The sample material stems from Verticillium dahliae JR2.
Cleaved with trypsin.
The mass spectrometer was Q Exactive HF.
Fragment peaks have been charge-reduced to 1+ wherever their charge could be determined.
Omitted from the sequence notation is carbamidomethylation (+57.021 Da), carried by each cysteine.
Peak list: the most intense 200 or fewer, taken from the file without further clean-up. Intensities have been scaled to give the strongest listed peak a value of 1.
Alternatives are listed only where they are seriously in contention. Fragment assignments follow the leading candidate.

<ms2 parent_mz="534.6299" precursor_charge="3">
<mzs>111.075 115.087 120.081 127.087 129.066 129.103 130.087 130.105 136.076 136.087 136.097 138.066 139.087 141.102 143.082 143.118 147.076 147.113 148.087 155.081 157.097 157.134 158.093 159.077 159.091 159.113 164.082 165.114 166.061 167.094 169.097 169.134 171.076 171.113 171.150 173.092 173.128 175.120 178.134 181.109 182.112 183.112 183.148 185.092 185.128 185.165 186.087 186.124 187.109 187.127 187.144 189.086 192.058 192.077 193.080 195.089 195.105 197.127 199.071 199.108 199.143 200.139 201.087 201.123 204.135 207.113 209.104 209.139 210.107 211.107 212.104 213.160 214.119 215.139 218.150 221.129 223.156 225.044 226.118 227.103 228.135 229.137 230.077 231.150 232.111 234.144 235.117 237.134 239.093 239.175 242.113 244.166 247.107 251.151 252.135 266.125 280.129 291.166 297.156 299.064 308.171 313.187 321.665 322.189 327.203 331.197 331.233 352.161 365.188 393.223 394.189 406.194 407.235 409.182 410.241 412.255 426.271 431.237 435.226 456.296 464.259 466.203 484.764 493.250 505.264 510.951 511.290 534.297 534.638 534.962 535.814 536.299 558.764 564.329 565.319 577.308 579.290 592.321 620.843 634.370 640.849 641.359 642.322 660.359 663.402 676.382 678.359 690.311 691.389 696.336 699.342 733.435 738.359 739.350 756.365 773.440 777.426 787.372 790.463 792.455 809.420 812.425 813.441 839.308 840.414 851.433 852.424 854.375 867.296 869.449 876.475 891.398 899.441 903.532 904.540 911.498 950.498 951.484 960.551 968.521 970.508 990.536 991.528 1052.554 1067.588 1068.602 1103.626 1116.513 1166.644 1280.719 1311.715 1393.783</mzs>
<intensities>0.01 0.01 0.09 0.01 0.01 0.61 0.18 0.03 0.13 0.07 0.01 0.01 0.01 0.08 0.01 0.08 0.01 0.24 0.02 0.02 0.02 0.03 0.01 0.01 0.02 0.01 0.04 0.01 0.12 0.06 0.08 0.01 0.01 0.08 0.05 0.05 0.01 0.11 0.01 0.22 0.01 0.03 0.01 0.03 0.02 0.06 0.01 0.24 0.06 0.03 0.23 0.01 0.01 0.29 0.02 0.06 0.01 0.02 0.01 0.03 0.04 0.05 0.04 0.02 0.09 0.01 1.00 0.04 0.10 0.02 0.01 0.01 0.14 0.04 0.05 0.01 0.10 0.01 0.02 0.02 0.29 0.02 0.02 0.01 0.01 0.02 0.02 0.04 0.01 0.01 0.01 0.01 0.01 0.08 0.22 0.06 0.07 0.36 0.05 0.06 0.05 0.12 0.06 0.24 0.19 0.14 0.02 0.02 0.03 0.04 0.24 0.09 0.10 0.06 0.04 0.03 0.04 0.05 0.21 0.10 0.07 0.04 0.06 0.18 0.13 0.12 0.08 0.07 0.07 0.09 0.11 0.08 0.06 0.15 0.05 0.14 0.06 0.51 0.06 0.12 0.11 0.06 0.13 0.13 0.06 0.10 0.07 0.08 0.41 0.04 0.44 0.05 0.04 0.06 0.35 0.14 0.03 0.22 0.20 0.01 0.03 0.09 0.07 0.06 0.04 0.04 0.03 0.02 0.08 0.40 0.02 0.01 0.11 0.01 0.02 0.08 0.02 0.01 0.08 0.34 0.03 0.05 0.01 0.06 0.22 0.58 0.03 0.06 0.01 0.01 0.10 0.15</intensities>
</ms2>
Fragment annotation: none made
Suggested sequence: no confident match
Measured neutral mass: 1600.868 Da